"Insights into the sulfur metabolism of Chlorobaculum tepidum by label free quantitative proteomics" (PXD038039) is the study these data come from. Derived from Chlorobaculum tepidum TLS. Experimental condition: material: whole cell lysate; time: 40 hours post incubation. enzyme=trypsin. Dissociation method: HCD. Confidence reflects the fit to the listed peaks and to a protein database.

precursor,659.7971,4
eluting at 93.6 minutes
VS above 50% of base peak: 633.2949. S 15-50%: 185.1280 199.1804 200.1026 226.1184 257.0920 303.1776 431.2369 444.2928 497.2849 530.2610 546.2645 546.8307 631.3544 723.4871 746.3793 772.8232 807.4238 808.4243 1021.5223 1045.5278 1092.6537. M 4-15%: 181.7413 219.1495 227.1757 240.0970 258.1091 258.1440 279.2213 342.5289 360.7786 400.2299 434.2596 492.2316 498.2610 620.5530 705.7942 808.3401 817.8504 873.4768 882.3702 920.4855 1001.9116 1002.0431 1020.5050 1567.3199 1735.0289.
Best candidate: IKDWNEFHEEM[Oxidation]SAEQLSDQGAR
Confidence: low
Measured neutral mass: 2635.159 Da
Fragment matches: y6 633.2949 | y7 746.3793 | y4 431.2369 | y5 546.2645 | y3 303.1776 | b12-H2O²⁺ 772.8232 | b13-H2O²⁺ 808.3401